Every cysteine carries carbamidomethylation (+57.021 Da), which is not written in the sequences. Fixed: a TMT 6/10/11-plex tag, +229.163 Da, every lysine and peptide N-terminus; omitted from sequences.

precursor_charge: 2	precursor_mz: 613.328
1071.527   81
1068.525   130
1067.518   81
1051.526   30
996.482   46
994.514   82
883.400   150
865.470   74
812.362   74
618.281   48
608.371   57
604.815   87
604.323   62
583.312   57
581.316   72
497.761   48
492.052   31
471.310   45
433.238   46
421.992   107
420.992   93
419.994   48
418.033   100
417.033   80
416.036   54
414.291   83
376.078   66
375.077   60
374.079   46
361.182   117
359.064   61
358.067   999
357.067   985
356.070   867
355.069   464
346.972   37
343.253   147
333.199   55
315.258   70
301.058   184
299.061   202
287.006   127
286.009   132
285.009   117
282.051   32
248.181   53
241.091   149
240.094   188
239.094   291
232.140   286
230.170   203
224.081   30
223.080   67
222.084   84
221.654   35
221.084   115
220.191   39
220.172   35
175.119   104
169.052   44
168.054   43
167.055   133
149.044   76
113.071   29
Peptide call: LAGHGAEEGR
Assignment confidence: firm, 99%
Mods: only the fixed ones | Formula: C48[13C]4H85N16[15N]O17 | Share of listed intensity explained: 22% | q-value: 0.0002 | Precursor neutral mass: 1224.641 Da | Order not shown by the fragments: A6-E7
Peak annotations:
y2 232.140
tag ion 230.170
y9 883.400
b1 343.253
y3 361.182
y1 175.119
precursor-NH3++ 604.815
b2 414.291
b8 994.514
b7 865.470
y8 812.362
a1 315.258
precursor-H2O++ 604.323
b4 608.371
b5++ 333.199
b8++ 497.761
y6 618.281
b7++ 433.238
b3 471.310
b9 1051.526

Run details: The biological material was derived from Oceanidesulfovibrio marinus. Conditions of this sample: run type: fraction series; strain: CS1; material: cells. The protease here was trypsin. MS/MS on Q Exactive Plus, fragmentation by HCD.